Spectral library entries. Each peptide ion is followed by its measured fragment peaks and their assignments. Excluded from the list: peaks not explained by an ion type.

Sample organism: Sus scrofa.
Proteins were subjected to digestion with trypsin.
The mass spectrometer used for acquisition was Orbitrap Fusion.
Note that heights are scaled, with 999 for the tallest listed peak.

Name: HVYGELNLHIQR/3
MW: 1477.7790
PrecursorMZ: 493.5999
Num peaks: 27
136.077 999 Y immonium
158.094 84 y1-NH3
175.120 394 y1
209.142 726 a2
221.094 103 int(YG)
235.146 641 int(VY-CO)
237.136 316 b2
242.152 125 int(IQ)
251.152 72 int(LH)
263.142 143 int(VY)
277.166 163 y4++
303.181 222 y2
350.140 175 int(YGE)
382.193 95 b3-H2O
416.267 463 y3
447.275 77 y7++
540.304 90 y9++
553.327 650 y4
586.270 183 b5
621.840 163 y10++
666.413 224 y5
699.356 162 b6
780.456 368 y6
813.400 139 b7
893.542 161 y7
926.487 93 b8
1079.607 245 y9
Estimated probability: 0.99

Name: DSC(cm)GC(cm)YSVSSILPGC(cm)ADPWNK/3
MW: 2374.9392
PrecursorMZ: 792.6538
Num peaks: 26
173.128 47 int(SI-CO)
175.071 32 a2
187.108 23 int(SV)
201.123 33 int(SI)
261.156 45 y2
346.071 29 b3-H2O
502.160 192 int(PGC(cm)AD)
523.224 410 y9++
527.262 29 y4-NH3
544.288 469 y4
579.771 37 y10++
580.269 50 y10++ isotope
582.117 38 b5
659.314 54 y5
730.354 36 y6
745.186 40 b6
814.201 47 b7-H2O
832.212 52 b7
913.265 57 b8-H2O
931.277 52 b8
948.387 151 y8
1028.421 33 y9-NH3
1045.440 999 y9
1087.330 43 b10-H2O
1158.524 105 y10
1200.424 60 b11-H2O
Estimated probability: 0.99